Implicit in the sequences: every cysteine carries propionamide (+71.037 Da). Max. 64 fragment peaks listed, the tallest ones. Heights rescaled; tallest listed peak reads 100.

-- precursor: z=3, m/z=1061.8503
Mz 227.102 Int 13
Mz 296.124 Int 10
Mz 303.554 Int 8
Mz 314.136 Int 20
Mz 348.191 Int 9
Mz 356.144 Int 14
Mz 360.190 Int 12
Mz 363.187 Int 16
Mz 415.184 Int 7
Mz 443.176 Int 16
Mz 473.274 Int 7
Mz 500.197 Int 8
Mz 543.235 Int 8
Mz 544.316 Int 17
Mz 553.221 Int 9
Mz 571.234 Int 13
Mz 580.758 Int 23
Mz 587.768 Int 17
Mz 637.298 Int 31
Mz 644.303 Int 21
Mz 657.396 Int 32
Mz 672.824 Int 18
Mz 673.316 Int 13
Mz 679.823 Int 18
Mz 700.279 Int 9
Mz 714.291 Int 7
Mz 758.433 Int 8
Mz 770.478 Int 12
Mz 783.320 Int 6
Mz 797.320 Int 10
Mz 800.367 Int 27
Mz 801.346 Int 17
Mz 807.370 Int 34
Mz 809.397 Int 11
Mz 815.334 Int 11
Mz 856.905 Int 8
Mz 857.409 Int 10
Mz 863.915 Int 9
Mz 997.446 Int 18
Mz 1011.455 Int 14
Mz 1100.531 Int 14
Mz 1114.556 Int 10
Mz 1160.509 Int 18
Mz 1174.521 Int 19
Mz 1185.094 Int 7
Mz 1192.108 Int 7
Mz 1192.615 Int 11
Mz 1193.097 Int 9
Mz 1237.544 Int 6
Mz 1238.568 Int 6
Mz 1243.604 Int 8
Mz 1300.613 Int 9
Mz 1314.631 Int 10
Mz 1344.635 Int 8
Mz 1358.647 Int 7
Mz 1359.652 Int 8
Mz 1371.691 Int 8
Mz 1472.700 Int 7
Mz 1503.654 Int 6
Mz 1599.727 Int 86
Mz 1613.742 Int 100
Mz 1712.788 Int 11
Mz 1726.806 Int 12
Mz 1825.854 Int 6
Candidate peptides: {"SPEEGAETPVYLALLPSDAE[Methyl]GPHGEFISEK": "moderate, 70%", "SPEEGAE[Methyl]TPVYLALLPSDAEGPHGEFISEK": "very weak, 10%", "something else": "very weak, 20%"}
The doubt is over which residue is modified.
Neutral mass: 3182.529 Da
Interpreted peaks for the leading candidate:
ion	m/z
y3 +SEK	363.19
y7	809.40
y10 +GPH	1100.53
y11 +E[Methyl]	1243.60
y12 +A	1314.63
y15 +PSD	1613.74
y15(2+)	807.37
y16 +L	1726.81
y16(2+)	863.92
y22(2+)	1192.11
b3 +SPE	314.14
b4 +E	443.18
b5 +G	500.20
b6 +A	571.23
b7 +E	700.28
b10 +TPV	997.45
b11 +Y	1160.51
b13 +LA	1344.64
b3-18	296.12
b6-18	553.22
b8-18	783.32
a4	415.18
YLA internal	348.19
PEE internal	356.14
PVY internal	360.19
PVYL internal	473.27
PVYLAL internal	657.40
y22(2+) M+1	1192.62

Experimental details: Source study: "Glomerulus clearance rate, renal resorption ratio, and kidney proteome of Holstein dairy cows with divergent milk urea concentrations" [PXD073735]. The sample was prepared from Bos taurus. Experimental condition: strain: German Holstein; material: kidney cortex and medulla; medium: total mixed ration, 15% crude protein. Digestion of the proteins employed trypsin. Instrument used: Q Exactive HF.